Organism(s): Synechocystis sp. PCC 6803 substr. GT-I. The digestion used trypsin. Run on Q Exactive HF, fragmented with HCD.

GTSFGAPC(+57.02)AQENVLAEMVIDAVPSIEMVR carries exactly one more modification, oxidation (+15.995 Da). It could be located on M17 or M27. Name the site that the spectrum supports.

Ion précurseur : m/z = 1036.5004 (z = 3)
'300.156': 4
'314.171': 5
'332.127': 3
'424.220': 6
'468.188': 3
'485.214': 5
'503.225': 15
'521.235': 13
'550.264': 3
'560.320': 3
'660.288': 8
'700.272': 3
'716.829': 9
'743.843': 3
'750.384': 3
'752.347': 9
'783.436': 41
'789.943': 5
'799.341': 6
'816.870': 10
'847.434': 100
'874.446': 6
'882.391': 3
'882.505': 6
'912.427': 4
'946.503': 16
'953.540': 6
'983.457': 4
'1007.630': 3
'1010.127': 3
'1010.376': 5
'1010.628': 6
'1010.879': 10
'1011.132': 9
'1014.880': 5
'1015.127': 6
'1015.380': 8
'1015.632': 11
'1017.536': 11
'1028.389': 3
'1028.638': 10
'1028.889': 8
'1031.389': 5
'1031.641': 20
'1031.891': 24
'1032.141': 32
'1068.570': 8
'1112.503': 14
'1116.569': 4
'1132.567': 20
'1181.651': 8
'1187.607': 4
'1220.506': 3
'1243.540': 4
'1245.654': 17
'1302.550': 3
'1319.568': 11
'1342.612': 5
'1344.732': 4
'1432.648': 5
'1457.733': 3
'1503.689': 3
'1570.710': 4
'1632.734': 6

With the modification on M27 there is a fit to y_7 at 847.434, y_10 at 1132.567 and y_11 at 1245.654; with it on M17 there is not. The modification is located at M27, i.e. GTSFGAPC(+57.02)AQENVLAEMVIDAVPSIEM(+15.99)VR.

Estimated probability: 99%
Peak annotations: y_4 at 550.264 | y_6 at 750.384 | y_7 at 847.434 | y_7^2+ at 424.220 | y_8 at 946.503 | y_9 at 1017.536 | y_10 at 1132.567 | y_11 at 1245.654 | b_6 at 521.235 | b_12 at 1220.506 | b_13 at 1319.568 | b_14 at 1432.648 | b_15 at 1503.689 | b_16 at 1632.734 | y_7-CH4SO at 783.436 | y_8-CH4SO at 882.505 | y_9-CH4SO at 953.540 | y_10-CH4SO at 1068.570 | y_11-CH4SO at 1181.651 | b_6-H2O at 503.225 | b_13-NH3 at 1302.550 | internal IDA at 300.156 | internal LAE at 314.171 | internal AEM at 332.127 | internal PC(+57.02)AQEN at 700.272